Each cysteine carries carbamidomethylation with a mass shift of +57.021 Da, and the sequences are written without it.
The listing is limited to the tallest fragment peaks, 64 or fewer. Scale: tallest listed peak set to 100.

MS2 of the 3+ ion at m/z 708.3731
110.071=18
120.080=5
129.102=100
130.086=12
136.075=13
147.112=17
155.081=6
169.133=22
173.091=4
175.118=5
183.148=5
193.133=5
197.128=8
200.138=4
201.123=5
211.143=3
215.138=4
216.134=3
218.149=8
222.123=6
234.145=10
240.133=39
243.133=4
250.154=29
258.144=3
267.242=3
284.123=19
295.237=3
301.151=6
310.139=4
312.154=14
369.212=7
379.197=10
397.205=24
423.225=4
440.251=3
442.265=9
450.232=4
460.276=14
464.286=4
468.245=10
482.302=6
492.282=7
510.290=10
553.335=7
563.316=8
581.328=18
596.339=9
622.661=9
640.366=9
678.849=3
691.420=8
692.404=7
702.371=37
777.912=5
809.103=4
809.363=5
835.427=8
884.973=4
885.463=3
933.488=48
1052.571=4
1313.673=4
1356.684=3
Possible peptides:
1. EKPVDLQNFGLRTDIYSK: 0.99
Formula: C95H151N25O30
Theoretical neutral mass: 2122.1059 Da
Explained intensity: 55%
Backbone bonds with an ion: 9 of 17
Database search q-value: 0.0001
From protein: SWI/SNF complex subunit SMARCC1 (SMARCC1, Q92922)
Residues: 591-608
Fragment assignments:
147.11	y1
234.15	y2
397.21	y3
510.29	y4
1052.57	y9
1313.67	y11
777.91	y13²⁺
835.43	y14²⁺
933.49	y16²⁺
622.66	y16³⁺
258.14	b2
129.10	y1-H2O
130.09	y1-NH3
216.13	y2-H2O
379.20	y3-H2O
492.28	y4-H2O
240.13	b2-H2O
702.37	precursor-H2O³⁺
312.15	int. PVD
440.25	int. KPVD
120.08	imm. F
136.08	imm. Y

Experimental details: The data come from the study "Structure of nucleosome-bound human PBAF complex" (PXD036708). Sample from Homo sapiens. Conditions of this sample: strain: Expi293F; material: purified recombinant PBAF complex bound to acetylated nucleosome; treatment: DSS cross-linking with ADP-BeF3. The protein sample was treated with trypsin for digestion. The fragmentation method was HCD, and the measurements were made on Q Exactive.